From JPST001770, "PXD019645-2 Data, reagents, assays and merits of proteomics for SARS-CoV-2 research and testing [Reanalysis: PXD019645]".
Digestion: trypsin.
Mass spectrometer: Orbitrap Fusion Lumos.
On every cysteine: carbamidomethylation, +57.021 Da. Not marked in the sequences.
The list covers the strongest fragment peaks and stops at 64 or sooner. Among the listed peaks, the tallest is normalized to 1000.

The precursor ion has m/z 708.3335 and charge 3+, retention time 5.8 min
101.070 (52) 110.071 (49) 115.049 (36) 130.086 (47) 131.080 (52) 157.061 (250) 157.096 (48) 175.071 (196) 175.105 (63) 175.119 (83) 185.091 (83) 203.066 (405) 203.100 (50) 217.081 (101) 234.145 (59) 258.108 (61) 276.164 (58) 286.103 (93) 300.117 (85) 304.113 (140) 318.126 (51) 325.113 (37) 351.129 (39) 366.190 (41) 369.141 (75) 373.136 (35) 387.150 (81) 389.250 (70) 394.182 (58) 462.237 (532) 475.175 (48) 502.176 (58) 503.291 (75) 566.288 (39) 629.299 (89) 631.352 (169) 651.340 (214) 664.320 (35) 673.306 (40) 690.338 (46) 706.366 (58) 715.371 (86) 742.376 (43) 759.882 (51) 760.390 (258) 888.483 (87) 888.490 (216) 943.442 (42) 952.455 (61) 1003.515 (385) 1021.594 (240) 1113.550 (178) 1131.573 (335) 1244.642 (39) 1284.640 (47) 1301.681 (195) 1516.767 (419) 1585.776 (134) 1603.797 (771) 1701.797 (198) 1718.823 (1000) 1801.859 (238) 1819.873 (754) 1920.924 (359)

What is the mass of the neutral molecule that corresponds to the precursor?
Multiplying (m/z − 1.00728) by 3 gives a neutral mass of 2121.979 Da.

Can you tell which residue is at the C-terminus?
R, that is, arginine.

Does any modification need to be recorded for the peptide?
None to report.

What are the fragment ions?
- y1 +R, 175.12
- y2 +T, 276.16
- y3 +L, 389.25
- y4 +N, 503.29
- y5 +Q, 631.35
- y6 +E, 760.39
- y7 +K, 888.49
- y8 +D, 1003.52
- y9 +Q, 1131.57
- y9^2+, 566.29
- y10 +L, 1244.64
- y11 +G, 1301.68
- y11^2+, 651.34
- y12^2+ +Q, 715.37
- y13 +S, 1516.77
- y14 +S, 1603.80
- y15 +D, 1718.82
- y16 +T, 1819.87
- y17 +T, 1920.92
- b2 +SD, 203.07
- b3 +T, 304.11
- y6-H2O, 742.38
- y9-H2O, 1113.55
- y11-NH3, 1284.64
- y12-H2O^2+, 706.37
- y14-H2O, 1585.78
- y15-NH3, 1701.80
- y16-H2O, 1801.86
- y17-NH3^2+, 952.46
- b3-H2O, 286.10
- b4-H2O, 387.15
- b5-H2O, 502.18
- a2, 175.07
- internal TT-H2O, 185.09
- internal TT, 203.10
- internal DT, 217.08
- internal EQ, 258.11
- internal DTT-H2O, 300.12
- internal DTT, 318.13
- Imm-Q, 101.07

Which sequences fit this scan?
SDTTDSSQGLQDKEQNLTR
Reliability: high, 99%
Other possibilities: none